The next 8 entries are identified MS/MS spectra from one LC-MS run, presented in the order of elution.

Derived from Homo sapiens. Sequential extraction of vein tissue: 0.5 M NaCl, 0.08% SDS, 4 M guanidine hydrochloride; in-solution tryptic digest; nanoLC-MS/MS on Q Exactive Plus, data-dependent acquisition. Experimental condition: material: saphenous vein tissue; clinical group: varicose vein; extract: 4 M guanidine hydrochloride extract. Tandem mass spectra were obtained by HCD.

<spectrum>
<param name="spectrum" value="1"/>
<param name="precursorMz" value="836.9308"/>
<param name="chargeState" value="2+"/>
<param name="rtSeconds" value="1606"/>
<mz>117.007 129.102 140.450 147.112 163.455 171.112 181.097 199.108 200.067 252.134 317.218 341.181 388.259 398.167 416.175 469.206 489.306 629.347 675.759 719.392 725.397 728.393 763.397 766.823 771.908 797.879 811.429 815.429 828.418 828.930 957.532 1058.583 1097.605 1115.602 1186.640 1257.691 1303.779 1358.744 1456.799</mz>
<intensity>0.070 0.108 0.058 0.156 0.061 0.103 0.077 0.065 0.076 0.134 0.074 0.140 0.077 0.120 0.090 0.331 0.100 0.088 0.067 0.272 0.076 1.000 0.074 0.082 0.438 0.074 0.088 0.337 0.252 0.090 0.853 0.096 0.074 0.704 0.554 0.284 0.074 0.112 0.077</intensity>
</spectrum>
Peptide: (carb)-SSPTAAGTPNKETAGLK
Estimated probability: 99%
Could also be: none found
Precursor mass error: +2.6 ppm; Bond coverage: 12 of 16; Neutral mass: 1671.847 Da
Matched peaks:
129.102 y1-H2O
147.112 y1
171.112 internal GL
181.097 internal PT-H2O
199.108 internal PT
200.067 b2-H2O
317.218 y3
341.181 internal PTAA
388.259 y4
398.167 b4-H2O
416.175 b4
469.206 b5-H2O
489.306 y5
629.347 y13^2+
719.392 y15-H2O^2+
728.393 y15^2+
763.397 y16-NH3^2+
771.908 y16^2+
828.418 p-NH3^2+
957.532 y9
1058.583 y10
1097.605 y11-H2O
1115.602 y11
1186.640 y12
1257.691 y13
1358.744 y14

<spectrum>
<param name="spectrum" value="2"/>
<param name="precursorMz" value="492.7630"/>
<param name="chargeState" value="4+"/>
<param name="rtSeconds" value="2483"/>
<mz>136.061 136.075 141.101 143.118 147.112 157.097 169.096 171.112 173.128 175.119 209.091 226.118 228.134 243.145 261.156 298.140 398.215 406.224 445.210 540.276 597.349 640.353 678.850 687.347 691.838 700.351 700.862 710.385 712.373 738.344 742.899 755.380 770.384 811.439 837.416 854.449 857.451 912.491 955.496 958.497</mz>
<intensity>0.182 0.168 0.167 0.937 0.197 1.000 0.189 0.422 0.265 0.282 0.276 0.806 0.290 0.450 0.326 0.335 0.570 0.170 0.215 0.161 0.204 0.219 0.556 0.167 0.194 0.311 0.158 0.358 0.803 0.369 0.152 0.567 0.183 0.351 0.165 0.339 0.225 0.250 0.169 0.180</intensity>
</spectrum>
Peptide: (carb)-GVAVNKPAEFTVDAKHGGK
Estimated probability: 98%
Could also be: none found
Precursor mass error: +0.2 ppm; Bond coverage: 9 of 18; Neutral mass: 1967.023 Da
Matched peaks:
147.112 y1
243.145 a3
261.156 y3
298.140 internal PAE
398.215 y4
406.224 y8^2+
445.210 internal PAEF
597.349 y6
678.850 y13^2+
712.373 y7
742.899 y14^2+
811.439 y8
854.449 b16^2+
912.491 y9

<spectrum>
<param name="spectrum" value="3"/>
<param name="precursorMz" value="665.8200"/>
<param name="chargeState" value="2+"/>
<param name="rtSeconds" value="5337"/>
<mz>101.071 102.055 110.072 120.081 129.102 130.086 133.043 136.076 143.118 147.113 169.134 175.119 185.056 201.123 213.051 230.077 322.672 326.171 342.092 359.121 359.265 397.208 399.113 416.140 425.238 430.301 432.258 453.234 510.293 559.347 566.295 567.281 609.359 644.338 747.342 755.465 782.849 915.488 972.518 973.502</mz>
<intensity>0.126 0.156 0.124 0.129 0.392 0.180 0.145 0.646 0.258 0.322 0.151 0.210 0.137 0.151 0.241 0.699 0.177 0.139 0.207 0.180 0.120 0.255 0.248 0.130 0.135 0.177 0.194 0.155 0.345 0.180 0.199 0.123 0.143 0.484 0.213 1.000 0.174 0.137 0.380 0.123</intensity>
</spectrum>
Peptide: DNEGC(cam)PVEALVK
Estimated probability: 99%
Could also be: none found
Precursor mass error: +1.5 ppm; Bond coverage: 8 of 11; Neutral mass: 1329.625 Da
Matched peaks:
102.055 imm. E
129.102 y1-H2O
130.086 y1-NH3
133.043 imm. C(cam)
147.113 y1
213.051 b2-NH3
230.077 b2
326.171 internal PVE
342.092 b3-NH3
359.121 b3
359.265 y3
397.208 internal PVEA
399.113 b4-NH3
416.140 b4
430.301 y4
510.293 internal PVEAL
559.347 y5
609.359 internal PVEALV
755.465 y7
915.488 y8
972.518 y9

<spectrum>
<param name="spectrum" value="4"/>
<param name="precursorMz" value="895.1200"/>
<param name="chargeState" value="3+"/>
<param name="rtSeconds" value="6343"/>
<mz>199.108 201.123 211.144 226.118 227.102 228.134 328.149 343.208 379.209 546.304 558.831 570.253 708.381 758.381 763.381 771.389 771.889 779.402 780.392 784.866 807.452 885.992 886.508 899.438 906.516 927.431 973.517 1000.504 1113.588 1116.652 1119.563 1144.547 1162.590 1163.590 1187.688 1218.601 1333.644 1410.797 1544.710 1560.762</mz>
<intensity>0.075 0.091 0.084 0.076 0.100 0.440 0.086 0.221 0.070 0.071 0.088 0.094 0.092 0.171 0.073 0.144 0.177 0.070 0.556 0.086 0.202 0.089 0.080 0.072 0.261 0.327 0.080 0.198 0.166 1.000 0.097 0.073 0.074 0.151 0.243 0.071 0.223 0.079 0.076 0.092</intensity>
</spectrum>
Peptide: PSVQGGQC(cam)LPETNQAPLVVEVHPAR
Estimated probability: 90%
Could also be: none found
Precursor mass error: -6.2 ppm; Bond coverage: 7 of 24; Neutral mass: 2682.338 Da
Matched peaks:
328.149 internal PET
343.208 y3
558.831 y10^2+
570.253 internal PETNQ
708.381 y6
807.452 y7
899.438 a9
906.516 y8
927.431 b9
1116.652 y10
1187.688 y11

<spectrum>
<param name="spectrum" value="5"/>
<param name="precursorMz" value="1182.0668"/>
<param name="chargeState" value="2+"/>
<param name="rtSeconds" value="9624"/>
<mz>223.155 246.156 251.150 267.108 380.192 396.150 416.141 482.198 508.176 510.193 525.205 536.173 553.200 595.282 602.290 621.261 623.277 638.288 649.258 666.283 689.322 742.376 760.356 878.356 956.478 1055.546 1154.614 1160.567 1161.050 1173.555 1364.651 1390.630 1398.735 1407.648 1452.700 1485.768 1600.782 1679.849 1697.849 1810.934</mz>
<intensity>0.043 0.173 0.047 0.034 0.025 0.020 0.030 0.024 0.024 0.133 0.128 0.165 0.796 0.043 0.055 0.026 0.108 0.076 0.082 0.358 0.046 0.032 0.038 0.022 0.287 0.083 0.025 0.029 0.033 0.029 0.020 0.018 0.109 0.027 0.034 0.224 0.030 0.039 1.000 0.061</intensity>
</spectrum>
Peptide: (carb)-NEEHIPDSPFVVPVASPSGDAR
Estimated probability: 99%
Could also be: none found
Precursor mass error: +0.0 ppm; Bond coverage: 13 of 21; Neutral mass: 2362.119 Da
Matched peaks:
223.155 internal HI-CO
246.156 y2
251.150 internal HI
267.108 internal EH
380.192 internal EHI
396.150 internal EEH
416.141 b3
525.205 a4
536.173 b4-NH3
553.200 b4
602.290 y6
638.288 a5
649.258 b5-NH3
666.283 b5
689.322 y7
760.356 y8
878.356 b7
956.478 y10
1055.546 y11
1154.614 y12
1173.555 p-NH3^2+
1390.630 b12-NH3
1398.735 y14
1407.648 b12
1485.768 y15
1600.782 y16
1679.849 y17-H2O
1697.849 y17
1810.934 y18

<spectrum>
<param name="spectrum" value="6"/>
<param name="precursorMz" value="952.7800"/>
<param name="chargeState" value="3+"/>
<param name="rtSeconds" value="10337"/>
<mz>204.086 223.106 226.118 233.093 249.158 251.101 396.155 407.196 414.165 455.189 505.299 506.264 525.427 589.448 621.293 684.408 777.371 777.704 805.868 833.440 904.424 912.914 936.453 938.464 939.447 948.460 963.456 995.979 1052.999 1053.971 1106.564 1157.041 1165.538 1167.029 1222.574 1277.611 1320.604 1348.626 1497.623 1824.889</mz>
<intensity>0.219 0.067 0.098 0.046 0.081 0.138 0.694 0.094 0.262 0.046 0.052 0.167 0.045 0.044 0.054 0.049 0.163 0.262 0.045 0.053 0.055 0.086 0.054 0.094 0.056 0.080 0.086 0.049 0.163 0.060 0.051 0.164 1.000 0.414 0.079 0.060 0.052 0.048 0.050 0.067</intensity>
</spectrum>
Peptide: YSYIPQNDDELELRDGDIVDVMEK
Estimated probability: 90%
Could also be: none found
Precursor mass error: +0.4 ppm; Bond coverage: 11 of 23; Neutral mass: 2855.318 Da
Matched peaks:
223.106 a2
226.118 internal PQ
233.093 b2-H2O
251.101 b2
396.155 b3-H2O
407.196 y3
414.165 b3
455.189 internal PQND
506.264 y4
621.293 y5
833.440 y7
938.464 y16^2+
948.460 y8
995.979 y17^2+
1052.999 y18^2+
1157.041 y20-NH3^2+
1165.538 y20^2+
1167.029 b20-H2O^2+

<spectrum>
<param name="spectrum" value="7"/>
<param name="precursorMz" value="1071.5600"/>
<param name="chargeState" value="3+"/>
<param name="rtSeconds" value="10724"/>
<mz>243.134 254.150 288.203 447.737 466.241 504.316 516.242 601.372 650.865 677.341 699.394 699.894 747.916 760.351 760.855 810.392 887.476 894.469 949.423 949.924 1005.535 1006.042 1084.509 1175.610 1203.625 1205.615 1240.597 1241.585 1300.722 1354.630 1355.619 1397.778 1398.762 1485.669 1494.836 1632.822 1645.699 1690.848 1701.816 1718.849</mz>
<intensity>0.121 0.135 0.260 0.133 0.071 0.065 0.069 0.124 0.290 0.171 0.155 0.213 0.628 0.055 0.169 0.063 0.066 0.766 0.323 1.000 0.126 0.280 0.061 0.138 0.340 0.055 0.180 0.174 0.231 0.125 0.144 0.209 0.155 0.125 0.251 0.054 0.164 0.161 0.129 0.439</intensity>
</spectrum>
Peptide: RASGSFAPISQTPPSFSPPPPLVPPAPEDLR
Estimated probability: 90%
Could also be: none found
Precursor mass error: -2.6 ppm; Bond coverage: 8 of 30; Neutral mass: 3211.658 Da
Matched peaks:
288.203 y2
447.737 y8^2+
504.316 internal PPPLV
516.242 internal PPSFS
601.372 internal PPPPLV
650.865 y12^2+
677.341 b7
699.394 y13^2+
699.894 y13^2+ iso1
747.916 y14^2+
887.476 b9
894.469 y8
1005.535 y19^2+
1006.042 y19^2+ iso1
1175.610 a12
1203.625 b12
1300.722 y12
1397.778 y13
1494.836 y14
1690.848 a17
1701.816 b17-NH3
1718.849 b17

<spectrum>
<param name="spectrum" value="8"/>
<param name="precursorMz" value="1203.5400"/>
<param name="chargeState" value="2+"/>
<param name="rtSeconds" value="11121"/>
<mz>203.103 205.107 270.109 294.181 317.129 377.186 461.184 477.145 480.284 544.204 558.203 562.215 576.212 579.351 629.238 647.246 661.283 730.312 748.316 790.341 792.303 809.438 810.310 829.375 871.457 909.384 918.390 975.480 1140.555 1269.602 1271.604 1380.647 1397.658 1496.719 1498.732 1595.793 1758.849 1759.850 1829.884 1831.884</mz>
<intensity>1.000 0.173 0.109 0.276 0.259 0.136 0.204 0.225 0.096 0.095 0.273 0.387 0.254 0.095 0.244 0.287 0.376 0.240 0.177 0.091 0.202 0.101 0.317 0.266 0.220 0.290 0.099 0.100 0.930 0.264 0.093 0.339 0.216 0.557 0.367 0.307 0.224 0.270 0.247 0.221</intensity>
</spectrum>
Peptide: DGSC(cam)GVAYVVQEPGDYEVSVKF selected as M+1
Estimated probability: 90%
Could also be: none found
Bond coverage: 12 of 21; Neutral mass: 2405.065 Da (M+1 peak)
Matched peaks:
270.109 internal PGD
294.181 y2
317.129 internal C(cam)GV
477.145 b5
480.284 y4
558.203 b6-H2O
562.215 internal PGDYE
576.212 b6
579.351 y5
629.238 b7-H2O
647.246 b7
661.283 internal PGDYEV
792.303 b8-H2O
810.310 b8
871.457 y7
909.384 b9
1140.555 y10
1269.602 y11
1380.647 y12-NH3
1397.658 y12
1496.719 y13
1595.793 y14
1758.849 y15
1759.850 y15 iso1
1829.884 y16